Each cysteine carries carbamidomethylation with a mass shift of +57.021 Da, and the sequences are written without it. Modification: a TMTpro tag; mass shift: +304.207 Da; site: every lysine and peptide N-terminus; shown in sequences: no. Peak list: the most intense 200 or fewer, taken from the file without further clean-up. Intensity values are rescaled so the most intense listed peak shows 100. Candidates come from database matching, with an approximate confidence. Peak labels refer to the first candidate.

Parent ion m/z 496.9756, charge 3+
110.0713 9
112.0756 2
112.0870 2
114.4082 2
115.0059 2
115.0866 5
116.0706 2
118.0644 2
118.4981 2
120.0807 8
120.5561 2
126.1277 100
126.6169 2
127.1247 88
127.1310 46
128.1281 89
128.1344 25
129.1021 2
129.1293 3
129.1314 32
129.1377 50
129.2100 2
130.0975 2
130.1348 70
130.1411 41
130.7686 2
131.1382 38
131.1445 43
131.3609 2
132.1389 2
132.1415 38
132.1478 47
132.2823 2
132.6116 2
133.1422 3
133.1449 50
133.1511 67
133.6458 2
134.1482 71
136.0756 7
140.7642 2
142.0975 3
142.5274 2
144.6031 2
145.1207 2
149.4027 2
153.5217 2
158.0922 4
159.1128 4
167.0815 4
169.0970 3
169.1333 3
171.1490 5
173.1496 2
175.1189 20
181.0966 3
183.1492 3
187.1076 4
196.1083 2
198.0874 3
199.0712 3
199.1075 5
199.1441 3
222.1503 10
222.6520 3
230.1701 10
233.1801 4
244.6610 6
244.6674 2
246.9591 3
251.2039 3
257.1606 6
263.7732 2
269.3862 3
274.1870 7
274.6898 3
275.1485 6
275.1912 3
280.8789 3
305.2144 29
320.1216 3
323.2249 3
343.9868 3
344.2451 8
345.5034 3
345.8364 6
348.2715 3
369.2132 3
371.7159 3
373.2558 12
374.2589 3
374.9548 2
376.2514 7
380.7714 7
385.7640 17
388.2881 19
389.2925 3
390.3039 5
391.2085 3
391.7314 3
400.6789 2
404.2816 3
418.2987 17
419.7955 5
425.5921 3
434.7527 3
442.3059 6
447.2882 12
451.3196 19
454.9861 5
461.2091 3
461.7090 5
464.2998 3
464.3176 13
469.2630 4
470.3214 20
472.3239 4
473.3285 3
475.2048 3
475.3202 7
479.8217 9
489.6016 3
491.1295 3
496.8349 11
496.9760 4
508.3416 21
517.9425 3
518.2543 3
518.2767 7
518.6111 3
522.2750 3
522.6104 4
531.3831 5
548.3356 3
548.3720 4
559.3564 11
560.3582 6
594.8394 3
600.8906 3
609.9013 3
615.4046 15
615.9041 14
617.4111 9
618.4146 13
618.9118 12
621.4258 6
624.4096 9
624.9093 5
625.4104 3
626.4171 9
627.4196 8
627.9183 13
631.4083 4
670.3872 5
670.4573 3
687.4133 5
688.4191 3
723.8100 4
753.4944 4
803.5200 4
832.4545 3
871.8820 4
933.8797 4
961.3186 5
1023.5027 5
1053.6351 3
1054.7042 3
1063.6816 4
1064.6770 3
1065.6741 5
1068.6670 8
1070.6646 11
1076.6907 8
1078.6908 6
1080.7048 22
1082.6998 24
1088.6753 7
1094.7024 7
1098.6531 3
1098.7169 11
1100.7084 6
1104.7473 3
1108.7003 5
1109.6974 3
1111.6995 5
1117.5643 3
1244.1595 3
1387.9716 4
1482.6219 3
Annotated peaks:
451.3196: y1 +K
508.3416: y2 +G
621.4258: y3 +I
418.2987: b1 +L
531.3831: b2 +L
344.2451: b3 2+ +R
434.7527: b4 2+ +T[Phospho]
670.4573: b3-NH3
385.7640: b4-H3PO4 2+
442.3059: b5-H3PO4 2+
390.3039: a1
464.3176: prec-H3PO4 3+
496.9760: prec 3+
112.0870: imm(R-NH3)
305.2144: cleaved tag
126.1277: reporter ion
127.1247: reporter ion
127.1310: reporter ion
128.1281: reporter ion
128.1344: reporter ion
129.1293: reporter ion
129.1314: reporter ion
129.1377: reporter ion
130.1348: reporter ion
130.1411: reporter ion
131.1382: reporter ion
131.1445: reporter ion
132.1389: reporter ion
132.1415: reporter ion
132.1478: reporter ion
133.1422: reporter ion
133.1449: reporter ion
133.1511: reporter ion
134.1482: reporter ion
Proposed sequence: LLRT[Phospho]IGK (leaning, 65%); alternatively LIRT[Phospho]LGK (doubtful, 10%); alternatively ILRT[Phospho]IGK (doubtful, 10%); alternatively IIRT[Phospho]LGK (doubtful, 10%)
Mass alone cannot separate the I and L versions.

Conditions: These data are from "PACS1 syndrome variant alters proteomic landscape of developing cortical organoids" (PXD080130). Organism(s): Homo sapiens. Sample details: material: cortical organoids. Proteolysis was carried out with trypsin. Fragmentation was carried out by HCD, with Orbitrap Fusion Lumos as the instrument.